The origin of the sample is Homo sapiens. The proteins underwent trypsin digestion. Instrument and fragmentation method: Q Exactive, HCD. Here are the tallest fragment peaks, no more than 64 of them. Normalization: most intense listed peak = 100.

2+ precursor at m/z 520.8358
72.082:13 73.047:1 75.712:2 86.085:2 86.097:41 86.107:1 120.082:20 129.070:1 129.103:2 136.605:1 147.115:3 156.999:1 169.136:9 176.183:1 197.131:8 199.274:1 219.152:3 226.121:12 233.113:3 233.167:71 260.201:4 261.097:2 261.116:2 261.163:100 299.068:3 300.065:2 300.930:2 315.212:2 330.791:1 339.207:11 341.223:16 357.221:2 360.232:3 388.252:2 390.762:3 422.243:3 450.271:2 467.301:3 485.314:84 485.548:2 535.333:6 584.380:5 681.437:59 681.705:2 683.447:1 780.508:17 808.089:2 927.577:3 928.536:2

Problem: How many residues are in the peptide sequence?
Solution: Peptide length = 9 residues.

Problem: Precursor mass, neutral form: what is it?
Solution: By the relation M = (m/z − 1.00728) × 2, M is 1039.657 Da.

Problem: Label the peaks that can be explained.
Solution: 72.082 [immonium V] | 86.097 [immonium L/I] | 120.082 [immonium F] | 129.103 [y1-H2O] | 147.115 [y1] | 169.136 [int(VP-CO)] | 197.131 [int(VP)] | 226.121 [int(PQ)] | 233.167 [a2] | 260.201 [y2] | 261.163 [b2] | 339.207 [int(PQL)] | 341.223 [y6++] | 360.232 [b3] | 422.243 [int(PVPQ)] | 467.301 [y4-H2O] | 485.314 [y4] | 535.333 [int(PVPQL)] | 584.380 [y5] | 681.437 [y6] | 780.508 [y7] | 927.577 [y8]

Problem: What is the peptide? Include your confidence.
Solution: IFVPVPQLK
ID confidence: high